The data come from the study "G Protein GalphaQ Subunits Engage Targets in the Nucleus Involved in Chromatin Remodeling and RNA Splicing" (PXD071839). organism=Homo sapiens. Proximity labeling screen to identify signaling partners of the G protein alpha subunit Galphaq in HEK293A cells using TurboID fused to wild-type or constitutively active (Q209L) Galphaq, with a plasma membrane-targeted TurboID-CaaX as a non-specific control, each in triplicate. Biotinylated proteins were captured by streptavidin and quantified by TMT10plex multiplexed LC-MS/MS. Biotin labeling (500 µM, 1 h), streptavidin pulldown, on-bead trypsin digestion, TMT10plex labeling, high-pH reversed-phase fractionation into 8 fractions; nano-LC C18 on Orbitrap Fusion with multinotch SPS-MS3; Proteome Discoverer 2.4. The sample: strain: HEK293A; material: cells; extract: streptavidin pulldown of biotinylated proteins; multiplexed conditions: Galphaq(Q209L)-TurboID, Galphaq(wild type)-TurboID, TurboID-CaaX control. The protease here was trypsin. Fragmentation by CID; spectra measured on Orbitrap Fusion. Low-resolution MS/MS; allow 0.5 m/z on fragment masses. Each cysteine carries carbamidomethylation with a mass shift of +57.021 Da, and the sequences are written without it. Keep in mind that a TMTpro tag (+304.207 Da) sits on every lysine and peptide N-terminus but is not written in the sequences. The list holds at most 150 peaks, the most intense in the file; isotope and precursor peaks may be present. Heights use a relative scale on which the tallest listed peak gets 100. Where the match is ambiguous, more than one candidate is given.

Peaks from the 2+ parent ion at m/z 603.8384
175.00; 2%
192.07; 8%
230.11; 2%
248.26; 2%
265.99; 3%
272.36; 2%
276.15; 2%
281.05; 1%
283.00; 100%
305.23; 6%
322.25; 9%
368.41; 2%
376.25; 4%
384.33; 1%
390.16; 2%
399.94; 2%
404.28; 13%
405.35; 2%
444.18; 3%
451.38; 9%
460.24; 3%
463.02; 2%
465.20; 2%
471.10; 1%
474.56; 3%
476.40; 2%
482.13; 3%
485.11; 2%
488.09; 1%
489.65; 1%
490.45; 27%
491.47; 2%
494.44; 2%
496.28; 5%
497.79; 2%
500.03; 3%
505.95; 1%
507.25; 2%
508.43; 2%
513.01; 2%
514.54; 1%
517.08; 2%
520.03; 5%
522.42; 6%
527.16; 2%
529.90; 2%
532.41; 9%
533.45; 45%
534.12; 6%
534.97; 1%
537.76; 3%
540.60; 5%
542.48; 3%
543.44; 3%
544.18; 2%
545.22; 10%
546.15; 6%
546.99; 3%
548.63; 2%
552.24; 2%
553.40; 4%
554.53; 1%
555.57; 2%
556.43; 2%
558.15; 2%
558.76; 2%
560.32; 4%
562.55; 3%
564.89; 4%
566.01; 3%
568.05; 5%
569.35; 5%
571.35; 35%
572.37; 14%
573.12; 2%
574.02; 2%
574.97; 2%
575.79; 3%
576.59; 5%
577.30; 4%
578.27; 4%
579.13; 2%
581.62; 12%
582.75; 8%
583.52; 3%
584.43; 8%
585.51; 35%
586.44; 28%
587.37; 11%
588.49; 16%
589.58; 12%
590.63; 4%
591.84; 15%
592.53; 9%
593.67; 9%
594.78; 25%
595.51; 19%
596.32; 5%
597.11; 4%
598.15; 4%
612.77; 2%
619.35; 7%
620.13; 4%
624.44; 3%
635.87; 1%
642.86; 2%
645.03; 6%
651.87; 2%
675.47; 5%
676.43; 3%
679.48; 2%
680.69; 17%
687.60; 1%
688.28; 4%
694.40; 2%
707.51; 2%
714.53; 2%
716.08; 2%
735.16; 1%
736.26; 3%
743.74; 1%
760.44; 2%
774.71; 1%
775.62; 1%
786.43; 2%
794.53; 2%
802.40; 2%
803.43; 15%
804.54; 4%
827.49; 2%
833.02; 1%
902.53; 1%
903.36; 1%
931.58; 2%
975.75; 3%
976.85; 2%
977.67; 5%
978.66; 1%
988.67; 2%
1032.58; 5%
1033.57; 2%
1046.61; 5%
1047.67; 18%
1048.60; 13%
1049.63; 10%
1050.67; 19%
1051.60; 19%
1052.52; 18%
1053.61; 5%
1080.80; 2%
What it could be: {"VQSPSQTR": "secure, 98%"}
PTMs: only the fixed ones
Elemental formula: C44[13C]7H88N14[15N]2O17
Calculated mass: 1205.6689 Da
Error: -5.5 ppm
Intensity explained: 17%
Bond coverage: 4 of 7
Protein: Nucleosome-remodeling factor subunit BPTF (BPTF, Q12830)
Residues: 2469-2476
Observed mass: 1205.662 Da
Residues whose order the peaks leave open: P4-T7
Labelled peaks:
ion	m/z
a1	376.25
y3 or b1	404.28
b2	532.41
y5-NH3	571.35
y5-NH3 isotope	572.37
y5	588.49
precursor-H2O²⁺	594.78
b3	619.35
y6	675.47
y7	803.43
y7 isotope	804.54
b7	1032.58
b7 isotope	1033.57